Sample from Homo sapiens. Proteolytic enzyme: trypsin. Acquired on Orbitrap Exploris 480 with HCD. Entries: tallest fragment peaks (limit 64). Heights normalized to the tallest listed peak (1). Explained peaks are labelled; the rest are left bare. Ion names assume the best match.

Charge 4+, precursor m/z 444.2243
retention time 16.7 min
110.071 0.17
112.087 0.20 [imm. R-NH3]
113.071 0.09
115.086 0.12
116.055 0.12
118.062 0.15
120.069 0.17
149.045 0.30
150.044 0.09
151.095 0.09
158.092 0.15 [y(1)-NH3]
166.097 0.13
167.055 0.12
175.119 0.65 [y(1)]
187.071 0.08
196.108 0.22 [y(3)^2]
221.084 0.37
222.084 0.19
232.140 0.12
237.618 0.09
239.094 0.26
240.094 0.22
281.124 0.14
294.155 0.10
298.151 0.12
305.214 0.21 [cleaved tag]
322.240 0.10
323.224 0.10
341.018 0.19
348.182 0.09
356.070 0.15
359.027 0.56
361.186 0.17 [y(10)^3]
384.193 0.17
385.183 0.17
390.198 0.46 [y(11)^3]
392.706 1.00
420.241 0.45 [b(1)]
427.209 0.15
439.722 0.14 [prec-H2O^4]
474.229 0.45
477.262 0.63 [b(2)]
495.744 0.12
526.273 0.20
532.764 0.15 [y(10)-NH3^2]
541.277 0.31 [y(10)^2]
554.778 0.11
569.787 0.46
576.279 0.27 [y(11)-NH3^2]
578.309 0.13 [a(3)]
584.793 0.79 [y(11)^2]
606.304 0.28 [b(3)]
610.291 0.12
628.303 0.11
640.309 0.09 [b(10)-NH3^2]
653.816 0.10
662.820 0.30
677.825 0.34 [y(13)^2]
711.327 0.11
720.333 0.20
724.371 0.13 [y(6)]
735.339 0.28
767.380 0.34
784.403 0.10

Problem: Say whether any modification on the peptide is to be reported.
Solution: Yes, report a TMTpro tag on the N-terminus.

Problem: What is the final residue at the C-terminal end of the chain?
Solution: R = arginine.

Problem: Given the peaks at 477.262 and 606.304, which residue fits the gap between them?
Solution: It works out to 129.042, which fits glutamate (E) (residue mass 129.043).

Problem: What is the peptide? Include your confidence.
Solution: [+304.2071]-DGESGGSRVFSICR
Reliability: probable, 90%

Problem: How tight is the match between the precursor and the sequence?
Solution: The theoretical value, m/z 444.2273, yields a relative error of -6.7 ppm.

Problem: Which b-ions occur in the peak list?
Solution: b1, b2 and b3.